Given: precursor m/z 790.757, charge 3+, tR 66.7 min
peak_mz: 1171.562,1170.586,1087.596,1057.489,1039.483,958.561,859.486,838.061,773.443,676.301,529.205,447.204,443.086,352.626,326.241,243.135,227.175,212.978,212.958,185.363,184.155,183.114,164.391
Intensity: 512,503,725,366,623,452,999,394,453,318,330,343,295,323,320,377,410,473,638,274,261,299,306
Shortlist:
#1 [-17.0265]-QVGNM[+15.9949]TKPTTIIEVNGDTVIIK, fairly confident, 90%
Modifications: cyclisation to pyroglutamate on the N-terminus and oxidation on M5
Bond coverage: 6 of 21
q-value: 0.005
Observed mass: 2369.249 Da
Order not shown by the fragments: Q1-M5, T6-T10, N15-K22
What each peak is: 859.486 y8 | 1087.596 y10 | 1039.483 b10-H2O | 1170.586 b11 | 958.561 y9 | 227.175 internal-II | 243.135 internal-IE | 1057.489 b10 | 529.205 b5 | 326.241 internal-VII | 183.114 a2

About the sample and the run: Organism: Bos taurus. Sample conditions: strain: German Holstein; material: kidney cortex and medulla; medium: total mixed ration, 15% crude protein. Peptides were produced with trypsin as the protease. The mass spectrometer used for acquisition was Q Exactive HF.